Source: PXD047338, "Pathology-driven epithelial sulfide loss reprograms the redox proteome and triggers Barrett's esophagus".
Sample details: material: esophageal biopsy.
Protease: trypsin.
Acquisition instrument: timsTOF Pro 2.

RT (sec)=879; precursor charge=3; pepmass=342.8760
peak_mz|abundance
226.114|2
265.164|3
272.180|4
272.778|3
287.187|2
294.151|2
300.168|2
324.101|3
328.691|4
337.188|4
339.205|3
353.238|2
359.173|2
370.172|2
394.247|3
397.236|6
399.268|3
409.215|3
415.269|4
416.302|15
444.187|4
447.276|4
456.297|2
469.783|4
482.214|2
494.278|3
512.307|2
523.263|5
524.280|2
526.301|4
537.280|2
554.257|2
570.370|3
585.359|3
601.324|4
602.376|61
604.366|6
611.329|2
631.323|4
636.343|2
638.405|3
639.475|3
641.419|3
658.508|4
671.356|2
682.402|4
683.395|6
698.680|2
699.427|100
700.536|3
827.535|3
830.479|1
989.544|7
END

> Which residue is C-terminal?
R = arginine.

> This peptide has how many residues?
Residues: 8.

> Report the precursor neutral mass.
By the relation M = (m/z − 1.00728) × 3, M is 1025.606 Da.

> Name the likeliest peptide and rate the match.
AQKPWLKR [0.98]

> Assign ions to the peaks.
300.17 = int. WL, 399.27 = y3-NH3, 416.30 = y3, 469.78 = y7-NH3++, 585.36 = y4-NH3, 602.38 = y4, 611.33 = b5, 682.40 = y5-NH3, 699.43 = y5, 827.54 = y6

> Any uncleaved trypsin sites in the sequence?
Missed sites: 1, after K7.

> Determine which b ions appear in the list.
b5.

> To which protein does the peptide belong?
Protein kinase C and casein kinase substrate in neurons protein 3 (PACSIN3, Q9UKS6), residues 139 to 146.